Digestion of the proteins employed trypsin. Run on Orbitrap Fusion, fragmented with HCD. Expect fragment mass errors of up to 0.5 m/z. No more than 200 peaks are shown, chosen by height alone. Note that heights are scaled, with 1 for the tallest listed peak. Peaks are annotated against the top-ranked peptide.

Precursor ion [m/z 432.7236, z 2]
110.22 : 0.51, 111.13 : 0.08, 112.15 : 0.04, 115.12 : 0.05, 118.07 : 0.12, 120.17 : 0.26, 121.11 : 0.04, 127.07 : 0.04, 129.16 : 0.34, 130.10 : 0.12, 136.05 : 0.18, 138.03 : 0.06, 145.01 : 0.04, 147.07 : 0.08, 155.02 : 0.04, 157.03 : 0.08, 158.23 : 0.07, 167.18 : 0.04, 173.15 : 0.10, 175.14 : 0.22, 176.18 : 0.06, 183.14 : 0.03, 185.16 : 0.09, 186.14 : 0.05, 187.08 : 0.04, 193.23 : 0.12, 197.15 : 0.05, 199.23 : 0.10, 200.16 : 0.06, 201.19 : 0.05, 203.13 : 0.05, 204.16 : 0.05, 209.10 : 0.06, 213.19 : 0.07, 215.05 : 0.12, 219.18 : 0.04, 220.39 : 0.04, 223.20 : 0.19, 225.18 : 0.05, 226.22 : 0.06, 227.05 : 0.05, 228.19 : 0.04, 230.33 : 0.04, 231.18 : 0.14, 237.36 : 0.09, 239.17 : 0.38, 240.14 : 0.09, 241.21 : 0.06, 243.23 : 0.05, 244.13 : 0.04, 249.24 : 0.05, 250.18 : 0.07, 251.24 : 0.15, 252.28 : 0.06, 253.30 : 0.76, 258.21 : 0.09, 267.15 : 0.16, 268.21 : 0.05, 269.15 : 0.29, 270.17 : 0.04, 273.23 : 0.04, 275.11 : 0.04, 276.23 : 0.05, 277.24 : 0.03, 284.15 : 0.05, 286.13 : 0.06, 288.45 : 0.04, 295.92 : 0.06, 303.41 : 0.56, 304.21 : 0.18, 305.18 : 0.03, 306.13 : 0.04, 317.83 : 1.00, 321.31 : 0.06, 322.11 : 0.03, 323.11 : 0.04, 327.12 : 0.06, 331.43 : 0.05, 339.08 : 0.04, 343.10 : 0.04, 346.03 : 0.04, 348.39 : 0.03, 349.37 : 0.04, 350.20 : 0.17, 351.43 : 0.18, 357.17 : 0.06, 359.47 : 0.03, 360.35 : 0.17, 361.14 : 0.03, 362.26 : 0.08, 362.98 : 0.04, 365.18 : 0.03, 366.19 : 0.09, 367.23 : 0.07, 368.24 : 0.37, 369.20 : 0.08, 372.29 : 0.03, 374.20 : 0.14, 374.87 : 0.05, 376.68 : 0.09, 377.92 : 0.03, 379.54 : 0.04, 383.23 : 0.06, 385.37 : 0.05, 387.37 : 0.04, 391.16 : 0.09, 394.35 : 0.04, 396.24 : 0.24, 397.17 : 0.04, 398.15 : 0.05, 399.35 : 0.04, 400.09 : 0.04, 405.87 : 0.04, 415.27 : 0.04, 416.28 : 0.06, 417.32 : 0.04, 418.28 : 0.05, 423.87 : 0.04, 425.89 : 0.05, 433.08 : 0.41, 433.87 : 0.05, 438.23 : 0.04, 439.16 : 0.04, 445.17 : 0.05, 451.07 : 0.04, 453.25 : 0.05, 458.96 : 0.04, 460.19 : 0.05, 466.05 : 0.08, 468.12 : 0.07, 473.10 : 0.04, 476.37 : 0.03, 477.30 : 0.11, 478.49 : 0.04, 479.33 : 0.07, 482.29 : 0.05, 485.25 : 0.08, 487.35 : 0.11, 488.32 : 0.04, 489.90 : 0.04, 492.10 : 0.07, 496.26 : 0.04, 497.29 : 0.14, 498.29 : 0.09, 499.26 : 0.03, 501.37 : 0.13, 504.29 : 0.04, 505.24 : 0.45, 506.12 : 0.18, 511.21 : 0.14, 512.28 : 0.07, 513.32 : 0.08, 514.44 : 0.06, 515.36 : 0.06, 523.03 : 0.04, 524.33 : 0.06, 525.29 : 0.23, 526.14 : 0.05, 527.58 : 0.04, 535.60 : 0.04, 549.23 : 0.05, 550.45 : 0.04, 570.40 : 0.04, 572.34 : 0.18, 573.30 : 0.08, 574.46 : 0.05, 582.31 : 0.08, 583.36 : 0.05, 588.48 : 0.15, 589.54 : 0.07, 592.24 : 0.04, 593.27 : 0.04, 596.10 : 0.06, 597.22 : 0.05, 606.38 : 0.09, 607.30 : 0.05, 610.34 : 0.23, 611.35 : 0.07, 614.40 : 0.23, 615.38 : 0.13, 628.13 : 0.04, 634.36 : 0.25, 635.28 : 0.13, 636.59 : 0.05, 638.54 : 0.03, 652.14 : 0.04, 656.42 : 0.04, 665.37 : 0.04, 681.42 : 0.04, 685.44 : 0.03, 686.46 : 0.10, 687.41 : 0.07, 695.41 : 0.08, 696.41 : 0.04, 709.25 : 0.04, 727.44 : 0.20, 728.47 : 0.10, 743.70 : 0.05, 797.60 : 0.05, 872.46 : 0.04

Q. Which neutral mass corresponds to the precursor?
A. Multiplying (m/z − 1.00728) by 2 gives a neutral mass of 863.433 Da.

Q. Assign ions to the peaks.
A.
  118.07 y1
  231.18 y2
  360.35 y3
  497.29 y4
  727.44 y6
  269.15 b2
  368.24 b3
  505.24 b4
  253.30 b4^2
  634.36 b5
  317.83 b5^2
  251.24 b2-18
  350.20 b3-18
  487.35 b4-18
  477.30 a4
  606.38 a5
  369.20 b3 M+1
  488.32 b4-18 M+1
  506.12 b4 M+1
  635.28 b5 M+1
  728.47 y6 M+1

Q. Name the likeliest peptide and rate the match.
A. HMVHELV [99%]

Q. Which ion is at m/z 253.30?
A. That peak, m/z 253.30, is b4^2: the first 4 residues (HMVH), charge 2+.